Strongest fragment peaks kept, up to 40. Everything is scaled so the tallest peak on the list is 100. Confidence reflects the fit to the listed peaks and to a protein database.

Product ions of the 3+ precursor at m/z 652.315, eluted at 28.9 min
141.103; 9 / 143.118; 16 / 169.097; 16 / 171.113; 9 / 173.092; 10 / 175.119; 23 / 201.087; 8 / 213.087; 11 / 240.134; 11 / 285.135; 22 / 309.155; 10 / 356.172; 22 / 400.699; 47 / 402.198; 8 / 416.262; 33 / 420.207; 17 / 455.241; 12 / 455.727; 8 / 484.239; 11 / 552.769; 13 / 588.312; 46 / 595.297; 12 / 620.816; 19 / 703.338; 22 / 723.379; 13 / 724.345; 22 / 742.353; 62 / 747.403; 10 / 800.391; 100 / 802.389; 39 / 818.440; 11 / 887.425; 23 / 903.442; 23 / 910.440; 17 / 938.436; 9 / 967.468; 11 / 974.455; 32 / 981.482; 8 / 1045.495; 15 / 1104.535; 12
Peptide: FHAVGTEPAASSPDGDGALR - very strong
Mods: none
Chemical formula: C83H127N25O30
Intensity explained: 75%
From protein: Uncharacterized protein (FRAAL3801, Q0RJ68)
Taxon: Frankia alni
Order not fixed by the main ion series: F1-H2, G5-E7, G15-D16, G17-L19
Identified fragments: y1 at 175.119, y4 at 416.262, y6 at 588.312, y7 at 703.338, y8 at 800.391, y8^2 at 400.699, y9 at 887.425, y10 at 974.455, y11 at 1045.495, b2 at 285.135, b3 at 356.172, b4 at 455.241, b7 at 742.353, b8^2 at 420.207, b9 at 910.440, b9^2 at 455.727, b10 at 981.482, b6-H2O at 595.297, b7-H2O at 724.345, internal-PA-CO at 141.103, internal-AV-CO at 143.118, internal-PA at 169.097, internal-AV at 171.113, internal-PD at 213.087, internal-PAA at 240.134

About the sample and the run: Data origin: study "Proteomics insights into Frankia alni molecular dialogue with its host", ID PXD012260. The sample comes from Frankia alni ACN14a. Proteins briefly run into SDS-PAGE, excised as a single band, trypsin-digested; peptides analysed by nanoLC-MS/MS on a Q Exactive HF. Conditions of this sample: strain: ACN14a. Protein cleavage by trypsin.